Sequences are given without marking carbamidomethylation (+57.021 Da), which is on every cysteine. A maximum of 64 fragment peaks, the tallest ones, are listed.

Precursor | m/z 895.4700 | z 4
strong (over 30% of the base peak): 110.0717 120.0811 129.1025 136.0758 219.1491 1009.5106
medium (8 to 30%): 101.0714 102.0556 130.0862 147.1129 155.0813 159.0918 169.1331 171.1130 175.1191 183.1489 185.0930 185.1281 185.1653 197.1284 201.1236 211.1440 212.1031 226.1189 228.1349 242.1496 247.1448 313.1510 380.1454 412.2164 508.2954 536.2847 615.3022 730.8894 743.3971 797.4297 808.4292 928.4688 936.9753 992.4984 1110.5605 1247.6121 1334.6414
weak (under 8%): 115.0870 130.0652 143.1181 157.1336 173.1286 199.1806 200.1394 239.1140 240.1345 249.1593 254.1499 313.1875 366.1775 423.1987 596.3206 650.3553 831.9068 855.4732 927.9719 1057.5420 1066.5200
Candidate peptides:
* VFPGGPGGLGSKPSQVLQPLWAASHTPDFFGSALR: 90%
Theoretical neutral mass: 3577.8470 Da | Mass error: +1.1 ppm | Share of listed intensity explained: 65% | From protein: Integrin alpha-5 (ITGA5, P08648)
Peak annotations: y1 = 175.1191 | y6 = 650.3553 | y7 = 797.4297 | y9 = 1009.5106 | y10 = 1110.5605 | y11 = 1247.6121 | y12 = 1334.6414 | y15 2+ = 831.9068 | y17 2+ = 936.9753 | y19 2+ = 1057.5420 | b2 = 247.1448 | y11-H2O 2+ = 615.3022 | y17-H2O 2+ = 927.9719 | y17-NH3 2+ = 928.4688 | a2 = 219.1491 | internal GL-CO = 143.1181 | internal PG = 155.0813 | internal AL-CO = 157.1336 | internal GL = 171.1130 | internal PL-CO = 183.1489 | internal PS = 185.0930 | internal AL = 185.1281 | internal QV-CO = 200.1394 | internal PL = 211.1440 | internal PGG = 212.1031 | internal QP = 226.1189 | internal QV = 228.1349 | internal HT = 239.1140 | internal LQ = 242.1496 | internal PSQ = 313.1510 | internal SKP = 313.1875 | internal PGGPG = 366.1775 | internal PSQV = 412.2164 | internal SHTP = 423.1987 | immonium Q = 101.0714 | immonium H = 110.0717 | immonium F = 120.0811 | immonium W = 159.0918

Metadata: Material from Homo sapiens was analysed. The sample: material: primary fibroblasts; treatment: untreated control; extract: cytoplasmic fraction; method: LC-MS/MS data-dependent, Q Exactive, label-free. The data were collected using HCD fragmentation.